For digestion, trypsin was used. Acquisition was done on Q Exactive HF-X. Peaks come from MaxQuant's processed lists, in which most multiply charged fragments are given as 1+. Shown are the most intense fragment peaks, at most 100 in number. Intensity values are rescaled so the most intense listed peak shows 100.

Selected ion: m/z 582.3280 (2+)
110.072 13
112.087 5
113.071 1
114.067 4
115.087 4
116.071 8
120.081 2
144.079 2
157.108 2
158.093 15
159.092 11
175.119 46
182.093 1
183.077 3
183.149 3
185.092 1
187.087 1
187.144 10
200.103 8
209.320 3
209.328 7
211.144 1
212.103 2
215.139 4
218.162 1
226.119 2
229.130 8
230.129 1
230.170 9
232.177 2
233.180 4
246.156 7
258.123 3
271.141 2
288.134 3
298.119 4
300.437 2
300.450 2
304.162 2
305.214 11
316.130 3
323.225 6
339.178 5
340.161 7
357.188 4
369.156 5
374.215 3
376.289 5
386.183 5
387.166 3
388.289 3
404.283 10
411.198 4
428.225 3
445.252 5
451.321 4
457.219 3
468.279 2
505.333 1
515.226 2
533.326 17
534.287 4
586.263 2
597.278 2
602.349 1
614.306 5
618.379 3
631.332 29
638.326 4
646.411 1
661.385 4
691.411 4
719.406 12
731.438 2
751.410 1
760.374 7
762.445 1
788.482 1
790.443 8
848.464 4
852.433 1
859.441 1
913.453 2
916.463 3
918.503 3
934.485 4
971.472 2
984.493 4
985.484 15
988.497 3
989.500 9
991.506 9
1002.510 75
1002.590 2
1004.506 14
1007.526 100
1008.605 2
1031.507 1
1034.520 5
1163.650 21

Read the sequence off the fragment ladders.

From precursor m/z 582.3280 and charge 2+, the neutral mass comes to 1162.641 Da.

y ladder from the C-terminus, baseline water + proton = 19.018:
y1 175.119: +156.101 = R
y2 246.156: +71.037 = A
y3 374.215: +128.059 = Q
y4 445.252: +71.037 = A
y5 631.332: +186.080 = W
y6 760.374: +129.042 = E
From the end of the y ladder to the whole peptide (MH+): 403.27 = V with the terminal +304.21

b series, reading in from the N-terminus, initial value a proton (1.007):
b1 404.283: +403.276 = V with the terminal +304.21
b2 533.326: +129.043 = E
b3 719.406: +186.080 = W
b4 790.443: +71.037 = A
b5 918.503: +128.060 = Q
What remains between the final b ion and the whole peptide (MH+, less water)? 227.14 = tentatively A + R, or L/I + N, or Q + V, order unknown

matched_peptide = (tmtpro)-VEWAQAR; calculated_mass = 1162.642 Da.

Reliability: 0.98
Fragment assignments:
Imm-R-NH3 112.087
y1-H2O+ 157.108
y1-NH3+ 158.093
Imm-W 159.092
y1+ 175.119
y2-NH3+ 229.130
y2+ 246.156
AQA internal 271.141
whole tag 305.214
y3-NH3+ 357.188
EWA-H2O internal 369.156
y3+ 374.215
a1+ 376.289
WAQ internal 386.183
EWA internal 387.166
b1+ 404.283
y4-NH3+ 428.225
y4+ 445.252
WAQA internal 457.219
a2+ 505.333
EWAQ internal 515.226
b2+ 533.326
y5-NH3+ 614.306
y5+ 631.332
a3+ 691.411
b3+ 719.406
y6+ 760.374
a4+ 762.445
b4+ 790.443
b5+ 918.503
p+ 1163.650